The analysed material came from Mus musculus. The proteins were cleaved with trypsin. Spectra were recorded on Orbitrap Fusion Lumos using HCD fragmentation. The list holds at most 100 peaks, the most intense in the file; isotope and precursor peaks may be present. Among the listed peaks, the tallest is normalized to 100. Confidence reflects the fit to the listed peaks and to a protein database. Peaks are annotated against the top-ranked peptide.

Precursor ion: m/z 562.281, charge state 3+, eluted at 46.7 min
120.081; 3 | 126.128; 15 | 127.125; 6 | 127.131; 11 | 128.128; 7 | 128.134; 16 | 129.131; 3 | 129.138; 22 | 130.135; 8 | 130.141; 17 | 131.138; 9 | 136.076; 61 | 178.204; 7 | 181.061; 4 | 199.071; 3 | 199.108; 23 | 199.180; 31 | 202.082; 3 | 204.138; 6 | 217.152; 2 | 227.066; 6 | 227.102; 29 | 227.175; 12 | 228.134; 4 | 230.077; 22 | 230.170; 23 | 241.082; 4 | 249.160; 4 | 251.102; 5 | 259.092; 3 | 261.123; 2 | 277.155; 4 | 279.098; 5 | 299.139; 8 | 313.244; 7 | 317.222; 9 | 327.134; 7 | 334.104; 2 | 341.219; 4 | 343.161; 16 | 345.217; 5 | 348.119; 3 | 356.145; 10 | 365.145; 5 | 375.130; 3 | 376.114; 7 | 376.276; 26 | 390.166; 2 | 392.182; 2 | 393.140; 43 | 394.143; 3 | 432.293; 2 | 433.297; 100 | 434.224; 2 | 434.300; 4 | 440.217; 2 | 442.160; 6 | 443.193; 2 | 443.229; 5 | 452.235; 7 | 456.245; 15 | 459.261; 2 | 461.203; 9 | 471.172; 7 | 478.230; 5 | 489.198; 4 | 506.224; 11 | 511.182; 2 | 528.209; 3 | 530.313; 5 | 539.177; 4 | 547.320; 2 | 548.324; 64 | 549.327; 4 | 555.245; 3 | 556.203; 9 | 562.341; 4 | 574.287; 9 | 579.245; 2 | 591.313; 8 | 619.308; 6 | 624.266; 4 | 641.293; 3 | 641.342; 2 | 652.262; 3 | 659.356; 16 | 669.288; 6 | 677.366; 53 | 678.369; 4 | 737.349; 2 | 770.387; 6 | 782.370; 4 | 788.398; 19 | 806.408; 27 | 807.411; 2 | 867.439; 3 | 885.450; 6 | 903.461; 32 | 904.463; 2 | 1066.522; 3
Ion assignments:
| m/z | ion |
|---|---|
| 376.276 | y1+ |
| 433.297 | y2+ |
| 217.152 | y2++ |
| 548.324 | y3+ |
| 677.366 | y4+ |
| 806.408 | y5+ |
| 903.461 | y6+ |
| 452.235 | y6++ |
| 1066.522 | y7+ |
| 227.175 | b2+ |
| 341.219 | b3+ |
| 456.245 | b4+ |
| 619.308 | b5+ |
| 782.370 | b6+ |
| 530.313 | y3-H2O+ |
| 659.356 | y4-H2O+ |
| 788.398 | y5-H2O+ |
| 885.450 | y6-H2O+ |
| 443.229 | y6-H2O++ |
| 199.180 | a2+ |
| 591.313 | a5+ |
| 199.108 | internal PE-CO |
| 202.082 | internal ND-CO |
| 227.102 | internal PE |
| 228.134 | internal IN |
| 230.077 | internal ND |
| 241.082 | internal EE-H2O |
| 251.102 | internal DY-CO |
| 259.092 | internal EE |
| 261.123 | internal YP |
| 279.098 | internal DY |
| 299.139 | internal YY-CO |
| 327.134 | internal YY |
| 343.161 | internal IND |
| 356.145 | internal PEE |
| 390.166 | internal YPE |
| 393.140 | internal NDY |
| 442.160 | internal DYY |
| 471.172 | internal PEED |
| 506.224 | internal INDY |
| 556.203 | internal NDYY |
| 136.076 | immonium Y |
| 230.170 | whole tag |
| 126.128 | tag reporter |
| 127.125 | tag reporter |
| 127.131 | tag reporter |
| 128.128 | tag reporter |
| 128.134 | tag reporter |
| 129.131 | tag reporter |
| 129.138 | tag reporter |
| 130.135 | tag reporter |
| 130.141 | tag reporter |
| 131.138 | tag reporter |
| 394.143 | internal NDY 13C |
| 434.300 | y2+ 13C |
| 549.327 | y3+ 13C |
| 678.369 | y4+ 13C |
| 807.411 | y5+ 13C |
| 904.463 | y6+ 13C |
Candidates, best first: {"IINDYYPEEDGK[+229.1629]": "confident, 99%"}
Modifications: a TMT 6/10/11-plex tag on K12
Molecular formula: C73[13C]4H114N15[15N]O26
Monoisotopic mass: 1683.8195 Da
Bond coverage: 10 of 11
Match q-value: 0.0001
Source protein: Eukaryotic translation initiation factor 3 subunit B (Eif3b, Q8JZQ9)
Protein positions: 206-217
Taxon: Mus musculus
Neutral mass: 1683.821 Da